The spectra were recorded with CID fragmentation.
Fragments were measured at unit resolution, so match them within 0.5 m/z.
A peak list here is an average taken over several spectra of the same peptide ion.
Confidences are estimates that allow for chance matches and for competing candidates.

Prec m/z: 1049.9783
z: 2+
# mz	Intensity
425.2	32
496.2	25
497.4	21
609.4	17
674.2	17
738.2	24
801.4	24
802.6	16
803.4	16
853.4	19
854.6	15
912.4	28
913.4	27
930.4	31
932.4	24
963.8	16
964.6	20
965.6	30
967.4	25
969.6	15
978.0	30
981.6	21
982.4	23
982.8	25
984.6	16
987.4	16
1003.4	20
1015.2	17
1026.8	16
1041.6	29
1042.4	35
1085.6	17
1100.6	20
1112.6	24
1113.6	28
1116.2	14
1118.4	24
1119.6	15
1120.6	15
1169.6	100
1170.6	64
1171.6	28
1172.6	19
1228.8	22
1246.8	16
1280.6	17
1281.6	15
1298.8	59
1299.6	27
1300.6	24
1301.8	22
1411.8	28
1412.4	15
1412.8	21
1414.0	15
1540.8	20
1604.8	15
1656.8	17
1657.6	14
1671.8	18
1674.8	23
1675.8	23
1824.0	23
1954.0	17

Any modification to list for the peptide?
None.

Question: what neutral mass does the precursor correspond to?
2097.942 Da, obtained as 2 × (m/z − 1.00728).

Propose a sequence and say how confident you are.
  ADLEMQIEGMQDELAFMK: 99%

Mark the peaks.
ion	m/z
y3	425.2
y4	496.2
y5	609.4
y6	738.2
y7	853.4
y8	981.6
y9	1112.6
y10	1169.6
y11	1298.8
y12	1411.8
b7	801.4
b8	930.4
b9	987.4
b10	1118.4
b15	1674.8
y11-H2O	1280.6
b8-H2O	912.4
b10-H2O	1100.6
b15-H2O	1656.8
b7 13C	802.6
b10 13C	1119.6
y10 13C	1170.6
y11-H2O 13C	1281.6
b15 13C	1675.8

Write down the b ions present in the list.
b7, b8, b9, b10 and b15.